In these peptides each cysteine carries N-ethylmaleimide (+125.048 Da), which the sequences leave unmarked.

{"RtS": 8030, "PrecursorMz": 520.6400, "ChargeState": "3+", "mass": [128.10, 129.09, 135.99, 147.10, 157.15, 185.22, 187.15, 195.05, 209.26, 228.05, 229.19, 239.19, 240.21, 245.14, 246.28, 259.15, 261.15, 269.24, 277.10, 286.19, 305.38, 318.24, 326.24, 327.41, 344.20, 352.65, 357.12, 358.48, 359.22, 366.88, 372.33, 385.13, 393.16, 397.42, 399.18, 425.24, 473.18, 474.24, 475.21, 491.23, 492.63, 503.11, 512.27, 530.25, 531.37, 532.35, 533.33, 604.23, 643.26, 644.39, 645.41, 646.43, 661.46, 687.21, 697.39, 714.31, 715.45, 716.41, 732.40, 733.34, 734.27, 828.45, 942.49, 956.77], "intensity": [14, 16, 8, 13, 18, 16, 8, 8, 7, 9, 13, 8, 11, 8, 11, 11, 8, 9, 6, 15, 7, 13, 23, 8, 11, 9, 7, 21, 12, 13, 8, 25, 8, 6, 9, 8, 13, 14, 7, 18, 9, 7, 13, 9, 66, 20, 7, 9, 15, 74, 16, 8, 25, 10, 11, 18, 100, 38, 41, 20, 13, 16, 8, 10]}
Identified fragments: y7 715.45, y6 644.39, y5 531.37, b7 732.40, y7+i 716.41, b6 661.46, b3-H2O 326.24, y7²⁺ 358.48, b7+i 733.34, y5+i 532.35, b4 491.23, y1-H2O or b2²⁺ 129.09, y8 828.45, y6+i 645.41, y4 474.24, a1 128.10, b7²⁺ 366.88, a2 or y2-NH3 229.19, y1 147.10, b4-H2O 473.18, y3 359.22, y2 or b4²⁺ 246.28, b3 344.20
Leading candidate: [Acetyl]-LTSFIGAIAIGDLVK [0.90]
Mods: acetylation on the N-terminus | Precursor mass error: +0.7 ppm | Matched intensity: 60% | Bond coverage: 10 of 14 | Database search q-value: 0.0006 | Protein: T-complex protein 1 subunit beta (CCT2, P78371) | Location: 26-40 | Neutral mass: 1558.898 Da

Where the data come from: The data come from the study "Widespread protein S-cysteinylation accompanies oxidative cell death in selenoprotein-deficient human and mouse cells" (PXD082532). Species in the dataset: Homo sapiens and Mus musculus. The sample: extract: in-gel tryptic digest. The peptides come from proteins digested with trypsin. Instrument: Orbitrap Fusion Lumos, HCD. Fragment m/z values are accurate only to about 0.5.